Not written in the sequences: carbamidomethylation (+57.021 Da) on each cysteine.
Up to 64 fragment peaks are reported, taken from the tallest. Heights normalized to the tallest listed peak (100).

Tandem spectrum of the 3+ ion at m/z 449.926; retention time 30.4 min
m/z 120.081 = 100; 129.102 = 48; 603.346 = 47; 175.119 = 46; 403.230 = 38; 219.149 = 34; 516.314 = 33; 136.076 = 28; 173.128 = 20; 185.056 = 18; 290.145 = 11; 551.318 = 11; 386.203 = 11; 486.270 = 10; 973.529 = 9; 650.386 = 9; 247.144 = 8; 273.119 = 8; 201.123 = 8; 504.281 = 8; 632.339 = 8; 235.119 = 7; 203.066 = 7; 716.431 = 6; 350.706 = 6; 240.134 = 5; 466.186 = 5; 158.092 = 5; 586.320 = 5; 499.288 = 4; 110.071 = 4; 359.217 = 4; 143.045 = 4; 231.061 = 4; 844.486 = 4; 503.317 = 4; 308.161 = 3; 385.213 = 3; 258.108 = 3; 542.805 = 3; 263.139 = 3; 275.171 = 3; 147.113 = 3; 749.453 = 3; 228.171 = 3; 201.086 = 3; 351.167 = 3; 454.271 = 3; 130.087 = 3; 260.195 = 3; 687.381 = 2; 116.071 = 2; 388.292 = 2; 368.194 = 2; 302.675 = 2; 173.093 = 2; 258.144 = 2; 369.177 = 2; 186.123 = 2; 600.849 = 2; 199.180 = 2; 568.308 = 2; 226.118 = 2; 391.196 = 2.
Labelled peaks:
m/z 120.081: imm(F)
m/z 158.092: y1-NH3
m/z 173.128: internal LS-CO
m/z 175.119: y1
m/z 201.123: internal LS
m/z 219.149: a2
m/z 228.171: internal VK
m/z 240.134: internal KE-H2O
m/z 247.144: b2
m/z 258.108: internal EQ
m/z 258.144: internal KE
m/z 273.119: y2-NH3
m/z 290.145: y2
m/z 308.161: b5-NH3++
m/z 386.203: y3-NH3
m/z 403.230: y3
m/z 486.270: b4-H2O
m/z 499.288: y4-NH3
m/z 504.281: b4
m/z 516.314: y4
m/z 542.805: y9-NH3++
m/z 551.318: y9++
m/z 586.320: y5-NH3
m/z 600.849: y10++
m/z 603.346: y5
m/z 632.339: b5
m/z 716.431: y6
m/z 844.486: y7
m/z 973.529: y8
Hits:
  FVKEQLSLLDR: very strong
Calculated mass: 1346.7558 Da
Backbone bonds with an ion: 10 of 10
Taxon: Homo sapiens
Stretches of unproven order: none

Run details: Sample organism: Homo sapiens. Experimental condition: material: urine; clinical group: healthy; extract: protein fraction (ultrafiltration retentate, digested); fraction: fraction 6; method: LC-MS/MS, Q Exactive. Tandem mass spectra were obtained by HCD.